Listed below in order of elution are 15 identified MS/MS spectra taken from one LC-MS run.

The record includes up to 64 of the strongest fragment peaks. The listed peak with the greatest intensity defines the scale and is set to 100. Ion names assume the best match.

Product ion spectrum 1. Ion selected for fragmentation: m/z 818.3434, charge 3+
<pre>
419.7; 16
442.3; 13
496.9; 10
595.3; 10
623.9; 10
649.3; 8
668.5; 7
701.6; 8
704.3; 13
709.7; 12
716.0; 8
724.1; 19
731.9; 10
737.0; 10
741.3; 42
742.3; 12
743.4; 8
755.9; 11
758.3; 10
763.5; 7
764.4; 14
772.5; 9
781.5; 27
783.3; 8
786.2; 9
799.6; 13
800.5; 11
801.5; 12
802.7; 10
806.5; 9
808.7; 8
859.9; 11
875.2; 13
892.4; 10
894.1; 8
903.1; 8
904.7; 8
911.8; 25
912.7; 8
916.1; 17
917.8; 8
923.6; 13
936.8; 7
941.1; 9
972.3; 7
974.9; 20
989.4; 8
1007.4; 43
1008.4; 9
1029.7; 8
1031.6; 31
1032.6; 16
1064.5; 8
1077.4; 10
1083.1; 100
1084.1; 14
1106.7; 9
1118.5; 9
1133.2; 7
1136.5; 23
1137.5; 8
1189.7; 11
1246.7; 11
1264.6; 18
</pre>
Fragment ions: 649.3 (y7), 764.4 (y8 +D), 892.4 (y9 +Q), 1007.4 (y10 +D), 1136.5 (y11 +E), 1264.6 (y13 +GA), 668.5 (y14(2+) +A), 1106.7 (y21(2+)), 1118.5 (b9), 1189.7 (b10 +A), 1246.7 (b11 +G), 724.1 (b13(2+) +AE), 903.1 (b16(2+) +DQD), 772.5 (b14-H2O(2+)), 894.1 (b16-H2O(2+)), 595.3 (b10(2+) or y12-H2O(2+)), 623.9 (b11(2+) or y13-H2O(2+)), 1008.4 (y10 iso1), 1137.5 (y11 iso1)
Match: IKQSC(cam)EEENAGAEDQDGDGEGSK
Assignment confidence: very strong
Error: +6.2 ppm

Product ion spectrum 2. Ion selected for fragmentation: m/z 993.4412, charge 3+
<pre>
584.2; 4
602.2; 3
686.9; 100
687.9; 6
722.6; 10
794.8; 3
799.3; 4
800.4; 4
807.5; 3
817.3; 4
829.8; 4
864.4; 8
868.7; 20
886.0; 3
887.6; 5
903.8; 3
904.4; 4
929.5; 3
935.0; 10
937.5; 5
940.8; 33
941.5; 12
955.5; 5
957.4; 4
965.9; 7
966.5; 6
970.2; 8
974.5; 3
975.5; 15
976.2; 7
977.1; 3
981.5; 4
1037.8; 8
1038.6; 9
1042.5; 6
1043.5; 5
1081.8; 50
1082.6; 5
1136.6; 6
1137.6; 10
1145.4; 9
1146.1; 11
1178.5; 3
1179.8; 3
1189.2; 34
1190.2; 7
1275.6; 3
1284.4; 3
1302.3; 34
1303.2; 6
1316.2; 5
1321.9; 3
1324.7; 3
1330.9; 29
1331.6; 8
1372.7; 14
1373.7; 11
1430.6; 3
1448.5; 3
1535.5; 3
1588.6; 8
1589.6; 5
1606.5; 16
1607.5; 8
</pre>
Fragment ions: 807.5 (y7), 864.4 (y8 +G), 1178.5 (y11 +GKE), 1275.6 (y12 +P), 1372.7 (y13 +P), 686.9 (y13(2+)), 722.6 (y14(2+) +A), 937.5 (y19(2+)), 965.9 (y20(2+) +G), 1037.8 (y22(2+) +SG), 1081.8 (y23(2+) +S), 1145.4 (y24(2+) +Q), 1189.2 (y25(2+) +S), 1302.3 (y27(2+) +PE), 868.7 (y27(3+)), 1330.9 (y28(2+) +G), 940.8 (y29(3+) +C(cam)), 602.2 (b6), 817.3 (b8 +SQ), 904.4 (b9 +S), 1535.5 (b17), 1606.5 (b18 +A), 1324.7 (b28(2+)), 975.5 (y9-H2O), 584.2 (b6-H2O), 799.3 (b8-H2O), 1588.6 (b18-H2O), 1373.7 (y13 iso1), 1589.6 (b18-H2O iso1), 1607.5 (b18 iso1)
Match: ASC(cam)GPESQSSGGSQGSAAPPGKEGPYSEPSK
Assignment confidence: very strong
Error: +0.7 ppm

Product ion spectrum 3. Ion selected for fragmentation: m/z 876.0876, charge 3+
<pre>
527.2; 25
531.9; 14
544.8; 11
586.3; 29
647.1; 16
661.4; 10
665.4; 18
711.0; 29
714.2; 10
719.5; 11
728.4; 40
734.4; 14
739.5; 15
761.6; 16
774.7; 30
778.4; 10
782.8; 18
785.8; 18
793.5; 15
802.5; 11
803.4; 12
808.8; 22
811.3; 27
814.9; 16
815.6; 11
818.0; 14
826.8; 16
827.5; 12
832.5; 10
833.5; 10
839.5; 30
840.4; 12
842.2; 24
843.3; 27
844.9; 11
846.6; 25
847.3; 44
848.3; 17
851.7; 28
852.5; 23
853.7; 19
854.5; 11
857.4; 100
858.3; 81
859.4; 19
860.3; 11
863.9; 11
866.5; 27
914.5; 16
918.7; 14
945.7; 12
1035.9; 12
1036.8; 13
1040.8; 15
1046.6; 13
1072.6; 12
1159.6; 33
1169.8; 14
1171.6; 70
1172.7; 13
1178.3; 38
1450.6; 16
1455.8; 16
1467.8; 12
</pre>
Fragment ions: 527.2 (y5), 843.3 (y8 +TSQ), 914.5 (y9 +A), 1171.6 (y11 +PC(cam)), 1467.8 (y14 +PAQ), 734.4 (y14(2+)), 847.3 (y25(3+)), 665.4 (b7), 802.5 (b8 +H), 544.8 (b11(2+) +TGQ), 1159.6 (b12 +A), 1455.8 (b15 +PAQ), 728.4 (b15(2+)), 1178.3 (y23(2+) or b24(2+)), 1172.7 (y11 iso1)
Match: SPSPPAQHTGQAPAQPC(cam)ATSQPSAPR
Assignment confidence: strong
Error: +2.1 ppm | From protein: Rho GTPase-activating protein 17 (ARHGAP17, A0A8C0RWE0)

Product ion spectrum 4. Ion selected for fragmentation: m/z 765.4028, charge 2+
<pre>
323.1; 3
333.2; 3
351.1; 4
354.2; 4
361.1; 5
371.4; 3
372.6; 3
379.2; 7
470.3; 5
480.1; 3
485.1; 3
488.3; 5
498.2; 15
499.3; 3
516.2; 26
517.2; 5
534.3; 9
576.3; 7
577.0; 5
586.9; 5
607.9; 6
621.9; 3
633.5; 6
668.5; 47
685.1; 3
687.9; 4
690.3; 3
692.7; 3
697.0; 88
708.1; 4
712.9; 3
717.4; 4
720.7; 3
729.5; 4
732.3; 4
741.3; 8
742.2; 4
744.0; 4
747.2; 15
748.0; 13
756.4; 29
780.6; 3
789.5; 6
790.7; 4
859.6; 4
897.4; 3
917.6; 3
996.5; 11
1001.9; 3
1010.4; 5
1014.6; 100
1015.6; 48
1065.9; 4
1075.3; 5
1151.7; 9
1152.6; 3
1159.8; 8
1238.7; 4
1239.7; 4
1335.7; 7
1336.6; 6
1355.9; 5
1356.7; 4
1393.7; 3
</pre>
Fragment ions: 534.3 (y4), 633.5 (y5 +V), 732.3 (y6 +V), 789.5 (y7 +G), 917.6 (y8 +Q), 1014.6 (y9 +P), 1151.7 (y10 +H), 576.3 (y10(2+)), 1335.7 (y12 +PS), 668.5 (y12(2+)), 697.0 (y13(2+) +G), 379.2 (b4), 516.2 (b5 +H), 741.3 (b7 +PQ), 897.4 (b9 +GV), 996.5 (b10 +V), 1159.8 (b11 +Y), 354.2 (y3-NH3), 361.1 (b4-H2O), 498.2 (b5-H2O), 351.1 (a4), 488.3 (a5), 756.4 (parent-H2O(2+)), 499.3 (b5-H2O iso1), 742.2 (b7 iso1), 1015.6 (y9 iso1), 1152.6 (y10 iso1), 1336.6 (y12 iso1)
Match: HGPSHPQGVVYPVR
Assignment confidence: very strong
Error: +0.8 ppm

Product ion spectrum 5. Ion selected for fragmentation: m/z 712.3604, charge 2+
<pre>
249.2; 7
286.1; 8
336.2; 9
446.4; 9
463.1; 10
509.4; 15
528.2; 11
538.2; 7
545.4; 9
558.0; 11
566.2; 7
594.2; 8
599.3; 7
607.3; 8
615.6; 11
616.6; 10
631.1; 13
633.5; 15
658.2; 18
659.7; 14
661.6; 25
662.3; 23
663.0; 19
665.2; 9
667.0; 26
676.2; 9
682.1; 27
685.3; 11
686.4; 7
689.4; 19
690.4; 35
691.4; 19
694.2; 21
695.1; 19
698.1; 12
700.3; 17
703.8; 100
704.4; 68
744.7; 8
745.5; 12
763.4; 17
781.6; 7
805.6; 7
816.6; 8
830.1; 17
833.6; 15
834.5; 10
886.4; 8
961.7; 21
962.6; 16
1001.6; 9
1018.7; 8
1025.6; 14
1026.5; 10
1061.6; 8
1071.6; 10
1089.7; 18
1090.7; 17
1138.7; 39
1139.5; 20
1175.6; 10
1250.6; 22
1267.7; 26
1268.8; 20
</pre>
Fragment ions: 463.1 (y4), 662.3 (y6 +AQ), 763.4 (y7 +T), 1025.6 (y9 +YV), 1138.7 (y10 +L), 1267.7 (y11 +E), 286.1 (b2 +RE), 661.6 (b5 +LYV), 833.6 (b7 +TA), 961.7 (b8 +Q), 1018.7 (b9 +G), 1089.7 (b10 +A), 1250.6 (y11-NH3), 545.4 (b4-NH3), 816.6 (b7-NH3), 1001.6 (b9-NH3), 1071.6 (b10-H2O), 633.5 (a5), 805.6 (a7), 745.5 (b6-NH3 or y7-H2O), 703.8 (parent-H2O(2+)), 962.6 (b8 iso1), 1026.5 (y9 iso1), 1139.5 (y10 iso1), 1268.8 (y11 iso1)
Match: RELYVTAQGAC(cam)R
Assignment confidence: very strong
Error: +1.7 ppm

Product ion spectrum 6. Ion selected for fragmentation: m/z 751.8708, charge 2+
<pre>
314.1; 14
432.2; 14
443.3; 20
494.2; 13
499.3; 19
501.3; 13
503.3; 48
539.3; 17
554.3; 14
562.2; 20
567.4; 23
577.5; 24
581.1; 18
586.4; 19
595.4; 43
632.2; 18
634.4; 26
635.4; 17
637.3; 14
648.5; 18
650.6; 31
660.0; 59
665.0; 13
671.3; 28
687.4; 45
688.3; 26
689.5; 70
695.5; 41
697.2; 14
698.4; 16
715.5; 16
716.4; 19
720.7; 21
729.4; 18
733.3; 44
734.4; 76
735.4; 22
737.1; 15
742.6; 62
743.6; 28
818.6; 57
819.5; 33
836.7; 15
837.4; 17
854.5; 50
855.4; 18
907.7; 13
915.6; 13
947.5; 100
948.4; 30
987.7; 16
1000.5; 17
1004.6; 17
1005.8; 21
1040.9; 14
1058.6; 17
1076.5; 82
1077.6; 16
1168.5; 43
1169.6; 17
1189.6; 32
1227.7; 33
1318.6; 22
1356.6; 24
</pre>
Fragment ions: 432.2 (y3 +REK), 503.3 (y4 +A), 689.5 (y6 +GE), 818.6 (y7 +E), 947.5 (y8 +E), 1076.5 (y9 +E), 1189.6 (y10 +L), 595.4 (y10(2+)), 1318.6 (y11 +E), 660.0 (y11(2+)), 695.5 (y12(2+) +A), 314.1 (b3 +LAE), 1000.5 (b9), 1227.7 (b11 +AR), 1356.6 (b12 +E), 1058.6 (y9-H2O), 742.6 (parent-H2O(2+)), 819.5 (y7 iso1), 948.4 (y8 iso1), 1077.6 (y9 iso1)
Match: LAELEEEGEAREK
Assignment confidence: very strong
Error: +0.7 ppm

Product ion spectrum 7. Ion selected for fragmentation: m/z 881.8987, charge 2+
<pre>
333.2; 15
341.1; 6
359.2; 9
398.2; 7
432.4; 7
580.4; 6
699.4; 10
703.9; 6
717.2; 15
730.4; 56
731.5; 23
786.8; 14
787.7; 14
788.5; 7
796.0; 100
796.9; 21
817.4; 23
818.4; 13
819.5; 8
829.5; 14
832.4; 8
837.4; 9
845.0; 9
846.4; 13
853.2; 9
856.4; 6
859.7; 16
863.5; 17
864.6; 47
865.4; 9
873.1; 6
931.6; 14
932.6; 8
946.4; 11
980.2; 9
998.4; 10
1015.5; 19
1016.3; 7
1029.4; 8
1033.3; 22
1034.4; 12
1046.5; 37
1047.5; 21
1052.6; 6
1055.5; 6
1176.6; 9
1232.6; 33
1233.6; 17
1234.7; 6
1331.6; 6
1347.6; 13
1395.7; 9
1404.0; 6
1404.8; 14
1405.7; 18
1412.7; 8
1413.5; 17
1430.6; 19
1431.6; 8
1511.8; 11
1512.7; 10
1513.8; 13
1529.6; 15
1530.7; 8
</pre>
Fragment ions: 333.2 (y3 +VSK), 432.4 (y4 +V), 730.4 (y7 +PSN), 817.4 (y8 +S), 931.6 (y9 +N), 1046.5 (y10 +D), 1232.6 (y12 +GE), 1347.6 (y13 +D), 1404.8 (y14 +G), 796.0 (y15(2+) +W), 846.4 (y16(2+) +T), 359.2 (b3 +ATW), 717.2 (b7), 832.4 (b8 +D), 946.4 (b9 +N), 1033.3 (b10 +S), 1331.6 (b13 +PSN), 1430.6 (b14 +V), 1529.6 (b15 +V), 1029.4 (y10-NH3), 837.4 (y16-H2O(2+)), 341.1 (b3-H2O), 398.2 (b4-H2O), 699.4 (b7-H2O), 1412.7 (b14-H2O), 1413.5 (b14-NH3), 873.1 (parent-H2O(2+)), 731.5 (y7 iso1), 818.4 (y8 iso1), 932.6 (y9 iso1), 1034.4 (b10 iso1), 1047.5 (y10 iso1), 1233.6 (y12 iso1), 1431.6 (b14 iso1), 1530.7 (b15 iso1)
Match: ATWGDGEDNSPSNVVSK
Assignment confidence: very strong
Error: +1.3 ppm

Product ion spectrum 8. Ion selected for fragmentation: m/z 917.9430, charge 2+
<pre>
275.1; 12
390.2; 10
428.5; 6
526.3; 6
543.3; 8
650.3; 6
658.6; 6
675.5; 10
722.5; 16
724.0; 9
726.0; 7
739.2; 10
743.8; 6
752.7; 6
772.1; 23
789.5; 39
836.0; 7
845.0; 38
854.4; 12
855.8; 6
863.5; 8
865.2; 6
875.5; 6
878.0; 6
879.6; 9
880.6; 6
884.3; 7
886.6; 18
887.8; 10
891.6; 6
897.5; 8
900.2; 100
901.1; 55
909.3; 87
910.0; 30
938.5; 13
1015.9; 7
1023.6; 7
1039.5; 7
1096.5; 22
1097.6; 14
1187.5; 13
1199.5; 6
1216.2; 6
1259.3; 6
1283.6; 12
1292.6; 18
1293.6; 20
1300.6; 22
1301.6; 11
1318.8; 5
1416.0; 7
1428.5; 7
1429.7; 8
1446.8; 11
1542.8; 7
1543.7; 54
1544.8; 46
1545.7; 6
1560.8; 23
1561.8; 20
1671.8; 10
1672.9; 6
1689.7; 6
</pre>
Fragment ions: 275.1 (y3 +GAK), 390.2 (y4 +D), 938.5 (y8), 1096.5 (y10 +GT), 1292.6 (y12 +PV), 789.5 (y14(2+) +RE), 543.3 (b4), 739.2 (b6 +PV), 897.5 (b8 +GT), 1560.8 (b13), 1689.7 (y15-NH3), 526.3 (b4-NH3), 722.5 (b6-NH3), 879.6 (b8-H2O), 1187.5 (b10-NH3), 1300.6 (b11-NH3), 1428.5 (b12-NH3), 1542.8 (b13-H2O), 1543.7 (b13-NH3), 1671.8 (b15-NH3), 845.0 (b15(2+) or y15-H2O(2+)), 909.3 (parent-H2O(2+)), 1097.6 (y10 iso1), 1301.6 (b11-NH3 iso1), 1544.8 (b13-NH3 iso1), 1561.8 (b13 iso1), 1672.9 (b15-NH3 iso1)
Match: QEREPVGTC(cam)FLQDGAK
Assignment confidence: very strong
Error: +1.9 ppm

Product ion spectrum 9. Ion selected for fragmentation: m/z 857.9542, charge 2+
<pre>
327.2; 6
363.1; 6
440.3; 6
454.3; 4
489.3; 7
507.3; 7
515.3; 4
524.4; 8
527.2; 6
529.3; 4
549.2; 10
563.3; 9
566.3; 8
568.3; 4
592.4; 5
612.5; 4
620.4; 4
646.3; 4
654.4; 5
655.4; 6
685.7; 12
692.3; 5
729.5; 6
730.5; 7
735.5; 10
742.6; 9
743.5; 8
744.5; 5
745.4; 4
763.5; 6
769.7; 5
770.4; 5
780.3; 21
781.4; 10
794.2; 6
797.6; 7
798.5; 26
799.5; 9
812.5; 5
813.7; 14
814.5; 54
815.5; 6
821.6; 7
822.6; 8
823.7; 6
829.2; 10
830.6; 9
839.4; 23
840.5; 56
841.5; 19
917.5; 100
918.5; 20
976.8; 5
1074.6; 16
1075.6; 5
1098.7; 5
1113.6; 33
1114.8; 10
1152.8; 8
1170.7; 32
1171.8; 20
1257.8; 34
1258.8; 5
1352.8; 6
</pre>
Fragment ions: 363.1 (y3 +TSR), 563.3 (y5 +TV), 763.5 (y7 +TV), 917.5 (y9 +PG), 1113.6 (y11 +PV), 1170.7 (y12 +G), 1257.8 (y13 +S), 798.5 (b8), 327.2 (b3-H2O), 440.3 (b4-H2O), 780.3 (b8-H2O), 799.5 (b8 iso1), 918.5 (y9 iso1), 1114.8 (y11 iso1), 1171.8 (y12 iso1), 1258.8 (y13 iso1)
Match: ESQISGPVPGTVTVTSR
Assignment confidence: very strong
Error: +2.4 ppm | From protein: Nectin cell adhesion molecule 2 (NECTIN2, A0A8I3N026)

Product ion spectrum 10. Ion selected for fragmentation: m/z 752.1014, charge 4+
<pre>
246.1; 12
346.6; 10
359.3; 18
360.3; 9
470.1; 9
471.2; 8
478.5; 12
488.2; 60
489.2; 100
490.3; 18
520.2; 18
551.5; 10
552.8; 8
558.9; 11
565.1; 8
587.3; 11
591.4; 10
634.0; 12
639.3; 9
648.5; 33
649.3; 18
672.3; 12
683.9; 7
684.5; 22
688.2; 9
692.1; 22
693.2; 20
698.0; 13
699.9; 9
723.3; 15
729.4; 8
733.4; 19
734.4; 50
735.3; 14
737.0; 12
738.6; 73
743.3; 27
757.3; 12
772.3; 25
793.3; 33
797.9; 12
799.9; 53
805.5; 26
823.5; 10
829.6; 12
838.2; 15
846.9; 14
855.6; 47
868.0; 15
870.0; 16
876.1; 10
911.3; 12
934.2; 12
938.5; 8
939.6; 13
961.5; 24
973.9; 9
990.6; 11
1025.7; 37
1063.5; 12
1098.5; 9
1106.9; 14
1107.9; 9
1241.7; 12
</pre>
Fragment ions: 520.2 (y4), 692.1 (y6 +TA), 346.6 (y6(2+)), 793.3 (y7 +T), 648.5 (b11(2+)), 855.6 (b15(2+)), 961.5 (b17(2+) +PD), 1025.7 (b18(2+) +Q), 683.9 (b18(3+)), 1106.9 (b19(2+) +Y), 738.6 (b19(3+)), 772.3 (b20(3+) +T), 829.6 (b22(3+) +TA)
Match: SQEMVHLVNKEPSETPDQYTTADETR
Assignment confidence: strong
Error: +1.5 ppm | From protein: CD44 antigen (CD44, Q28284)

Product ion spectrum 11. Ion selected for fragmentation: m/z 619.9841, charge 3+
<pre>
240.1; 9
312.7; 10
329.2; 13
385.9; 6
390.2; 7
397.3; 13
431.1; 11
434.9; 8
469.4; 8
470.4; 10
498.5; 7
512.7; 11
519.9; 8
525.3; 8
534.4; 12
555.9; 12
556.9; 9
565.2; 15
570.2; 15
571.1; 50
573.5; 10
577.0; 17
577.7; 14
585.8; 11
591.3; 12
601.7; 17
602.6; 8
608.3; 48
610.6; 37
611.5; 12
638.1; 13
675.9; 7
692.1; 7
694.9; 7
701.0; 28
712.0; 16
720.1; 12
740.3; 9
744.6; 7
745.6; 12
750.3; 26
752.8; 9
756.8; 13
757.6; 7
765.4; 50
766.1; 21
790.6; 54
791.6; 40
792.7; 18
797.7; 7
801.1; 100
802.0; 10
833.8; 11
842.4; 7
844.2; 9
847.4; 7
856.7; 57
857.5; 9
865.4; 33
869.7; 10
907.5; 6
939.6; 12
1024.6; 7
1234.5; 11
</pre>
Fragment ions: 397.3 (y3 +HLK), 525.3 (y4 +K), 312.7 (y5(2+) +V), 434.9 (y7(2+) +ED), 939.6 (y8 +A), 470.4 (y8(2+)), 570.2 (y10(2+) +KA), 701.0 (y12(2+) +FD), 765.4 (y13(2+) +E), 801.1 (y14(2+) +A), 865.4 (y15(2+) +Q), 329.2 (b3 +(ac)-SQA), 1234.5 (b11), 856.7 (b15(2+)), 692.1 (y12-H2O(2+)), 240.1 (b2-H2O), 847.4 (b15-H2O(2+))
Match: (ac)-SQAEFDKAAEDVKHLK
Assignment confidence: very strong
Error: +2.0 ppm

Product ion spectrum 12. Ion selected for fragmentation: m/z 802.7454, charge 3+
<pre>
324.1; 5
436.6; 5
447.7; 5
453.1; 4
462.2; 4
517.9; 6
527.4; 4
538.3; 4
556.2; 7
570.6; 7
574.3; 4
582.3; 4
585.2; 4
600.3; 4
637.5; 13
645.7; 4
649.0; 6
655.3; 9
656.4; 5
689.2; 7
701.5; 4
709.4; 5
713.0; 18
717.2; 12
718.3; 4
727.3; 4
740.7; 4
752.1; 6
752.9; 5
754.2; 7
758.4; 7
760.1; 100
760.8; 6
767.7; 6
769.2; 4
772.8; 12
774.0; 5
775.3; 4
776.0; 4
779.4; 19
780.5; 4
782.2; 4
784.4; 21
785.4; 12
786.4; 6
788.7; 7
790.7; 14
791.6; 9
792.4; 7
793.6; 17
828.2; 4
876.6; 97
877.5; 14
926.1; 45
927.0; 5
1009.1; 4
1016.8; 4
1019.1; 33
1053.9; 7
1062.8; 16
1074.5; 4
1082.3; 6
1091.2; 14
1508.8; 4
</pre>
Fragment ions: 600.3 (y10(2+)), 713.0 (y12(2+) +PK), 876.6 (y15(2+) +PTE), 926.1 (y16(2+) +V), 1019.1 (y17(2+) +W), 1062.8 (y18(2+) +S), 1091.2 (y19(2+) +G), 760.1 (y20(3+) +P), 779.4 (y21(3+) +G), 556.2 (b6), 655.3 (b7 +V), 538.3 (b6-H2O), 637.5 (b7-H2O), 717.2 (b14-NH3(2+)), 656.4 (b7 iso1)
Match: AGPGSWVPTEPKELEENEVIPK
Assignment confidence: very strong
Error: +1.2 ppm | From protein: Syndecan 4 (SDC4, A0A8C0TU12)

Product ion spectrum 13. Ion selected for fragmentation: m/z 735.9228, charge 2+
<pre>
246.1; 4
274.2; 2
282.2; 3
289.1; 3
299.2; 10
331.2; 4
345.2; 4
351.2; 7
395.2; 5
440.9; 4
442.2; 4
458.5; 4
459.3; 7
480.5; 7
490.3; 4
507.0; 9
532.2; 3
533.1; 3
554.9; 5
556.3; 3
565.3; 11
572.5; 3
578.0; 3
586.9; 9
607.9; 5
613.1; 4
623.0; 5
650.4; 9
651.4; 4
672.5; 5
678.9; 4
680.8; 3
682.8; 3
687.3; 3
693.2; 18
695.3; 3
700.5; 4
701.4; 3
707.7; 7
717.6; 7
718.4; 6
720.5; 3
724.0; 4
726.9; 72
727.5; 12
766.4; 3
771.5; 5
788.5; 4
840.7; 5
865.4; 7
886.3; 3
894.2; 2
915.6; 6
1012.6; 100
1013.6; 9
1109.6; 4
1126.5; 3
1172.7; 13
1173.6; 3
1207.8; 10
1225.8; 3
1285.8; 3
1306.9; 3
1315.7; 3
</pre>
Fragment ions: 246.1 (y2 +VK), 345.2 (y3 +V), 771.5 (y7), 915.6 (y9 +GS), 1012.6 (y10 +P), 507.0 (y10(2+)), 1172.7 (y11 +C(cam)), 586.9 (y11(2+)), 1285.8 (y12 +L), 299.2 (b3 +QGL), 459.3 (b4 +C(cam)), 556.3 (b5 +P), 700.5 (b7 +GS), 1126.5 (b11), 282.2 (b3-NH3), 442.2 (b4-NH3), 1109.6 (b11-NH3), 726.9 (parent-H2O(2+)), 1013.6 (y10 iso1), 1173.6 (y11 iso1)
Match: QGLC(cam)PGSTVLLVVK
Assignment confidence: very strong
Error: +2.4 ppm

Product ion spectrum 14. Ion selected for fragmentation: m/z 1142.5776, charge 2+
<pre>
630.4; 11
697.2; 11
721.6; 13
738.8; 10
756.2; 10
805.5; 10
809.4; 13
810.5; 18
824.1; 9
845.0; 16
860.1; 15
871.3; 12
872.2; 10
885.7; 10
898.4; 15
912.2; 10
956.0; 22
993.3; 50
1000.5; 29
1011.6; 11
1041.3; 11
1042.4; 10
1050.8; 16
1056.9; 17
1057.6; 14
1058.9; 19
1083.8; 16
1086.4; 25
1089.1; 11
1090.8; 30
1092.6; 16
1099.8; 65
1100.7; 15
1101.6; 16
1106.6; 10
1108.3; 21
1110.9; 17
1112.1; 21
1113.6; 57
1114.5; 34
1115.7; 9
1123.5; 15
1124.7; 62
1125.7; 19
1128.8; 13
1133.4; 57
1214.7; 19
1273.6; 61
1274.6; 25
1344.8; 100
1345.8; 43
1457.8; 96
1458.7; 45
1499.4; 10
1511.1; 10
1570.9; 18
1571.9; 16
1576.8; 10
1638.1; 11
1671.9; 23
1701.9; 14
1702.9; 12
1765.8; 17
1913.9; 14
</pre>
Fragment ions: 1000.5 (y8), 1113.6 (y9 +I), 1273.6 (y10 +C(cam)), 1344.8 (y11 +A), 1457.8 (y12 +I), 1570.9 (y13 +I), 1671.9 (y14 +T), 993.3 (y17(2+) +GQQ), 1050.8 (y18(2+) +D), 1011.6 (b10), 1765.8 (b16), 630.4 (y5-NH3), 809.4 (b8-H2O), 810.5 (b8-NH3), 1133.4 (parent-H2O(2+)), 1114.5 (y9 iso1), 1274.6 (y10 iso1), 1345.8 (y11 iso1), 1458.7 (y12 iso1), 1571.9 (y13 iso1)
Match: AIDGQQTIIAC(cam)IESHQFQPK
Assignment confidence: very strong
Error: +3.9 ppm

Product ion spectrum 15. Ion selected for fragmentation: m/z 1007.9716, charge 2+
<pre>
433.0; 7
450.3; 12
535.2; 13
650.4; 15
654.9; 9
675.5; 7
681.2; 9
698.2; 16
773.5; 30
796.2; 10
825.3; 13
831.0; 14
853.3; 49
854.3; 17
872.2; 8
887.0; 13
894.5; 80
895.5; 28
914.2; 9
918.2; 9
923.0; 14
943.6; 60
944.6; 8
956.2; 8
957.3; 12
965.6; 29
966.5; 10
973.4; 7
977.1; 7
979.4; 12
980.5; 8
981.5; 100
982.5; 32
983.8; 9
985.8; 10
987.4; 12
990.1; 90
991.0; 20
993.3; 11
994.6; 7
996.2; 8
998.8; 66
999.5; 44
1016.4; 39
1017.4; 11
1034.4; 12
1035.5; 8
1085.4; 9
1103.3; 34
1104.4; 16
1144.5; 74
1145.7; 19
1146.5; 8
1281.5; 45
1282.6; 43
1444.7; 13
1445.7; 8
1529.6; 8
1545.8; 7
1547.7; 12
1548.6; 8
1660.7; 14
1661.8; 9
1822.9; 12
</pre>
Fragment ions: 450.3 (y3 +FQR), 650.4 (y5 +SL), 894.5 (y7 +PF), 981.5 (y8 +S), 1144.5 (y9 +Y), 1281.5 (y10 +H), 1444.7 (y11 +Y), 1545.8 (y12 +T), 773.5 (y12(2+)), 1660.7 (y13 +D), 831.0 (y13(2+)), 943.6 (y15(2+) +PQ), 1034.4 (b8), 853.3 (b7-H2O), 1016.4 (b8-H2O), 1103.3 (b9-H2O), 1547.7 (b13-H2O), 998.8 (parent-H2O(2+)), 895.5 (y7 iso1), 982.5 (y8 iso1), 1017.4 (b8-H2O iso1), 1035.5 (b8 iso1), 1145.7 (y9 iso1), 1282.6 (y10 iso1), 1445.7 (y11 iso1), 1661.8 (y13 iso1)
Match: EPQDTYHYSPFSLFQR
Assignment confidence: very strong
Error: +3.3 ppm | From protein: Clusterin (CLU, P25473)

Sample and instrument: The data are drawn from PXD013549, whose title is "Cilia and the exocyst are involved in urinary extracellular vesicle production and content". This one is from Canis lupus familiaris. Sample details: strain: MDCK; material: extracellular vesicles from conditioned medium; medium: MEM with 5% exosome-depleted FBS; extract: ultracentrifugation pellet, tryptic digest. The peptides result from digestion with trypsin. Measured on LTQ Orbitrap Elite. Fragments were measured at unit resolution, so match them within 0.5 m/z.